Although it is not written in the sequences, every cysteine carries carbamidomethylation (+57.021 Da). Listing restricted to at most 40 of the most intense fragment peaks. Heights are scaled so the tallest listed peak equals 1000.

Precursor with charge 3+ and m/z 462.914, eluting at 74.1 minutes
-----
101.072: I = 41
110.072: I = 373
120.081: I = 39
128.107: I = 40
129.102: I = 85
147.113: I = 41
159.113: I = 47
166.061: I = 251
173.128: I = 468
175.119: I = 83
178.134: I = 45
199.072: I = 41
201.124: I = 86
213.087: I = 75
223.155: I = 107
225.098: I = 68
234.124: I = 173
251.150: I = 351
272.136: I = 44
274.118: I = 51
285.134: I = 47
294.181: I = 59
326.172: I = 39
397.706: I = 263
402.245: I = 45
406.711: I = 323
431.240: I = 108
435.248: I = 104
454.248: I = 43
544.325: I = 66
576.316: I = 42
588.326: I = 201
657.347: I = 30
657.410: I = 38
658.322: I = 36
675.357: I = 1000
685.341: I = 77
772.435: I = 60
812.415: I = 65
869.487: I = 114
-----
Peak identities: 147.113: y1 +K; 294.181: y2 +F; 431.240: y3 +H; 544.325: y4 +I; 657.410: y5 +I; 772.435: y6 +D; 869.487: y7 +P; 435.248: y7++; 201.124: b2 +TV; 129.102: y1-H2O; 173.128: a2; 326.172: int PDI; 576.316: int PDIIH; 110.072: Imm-H; 120.081: Imm-F
Peptide: TVESTPDIIHFK [99%]
Calculated monoisotopic mass: 1385.7191 Da; Explained intensity: 33%

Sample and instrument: Biological source: Helicobacter cinaedi CCUG 18818 = ATCC BAA-847. The proteins had been digested by trypsin. Tandem mass spectra were obtained on Q Exactive HF.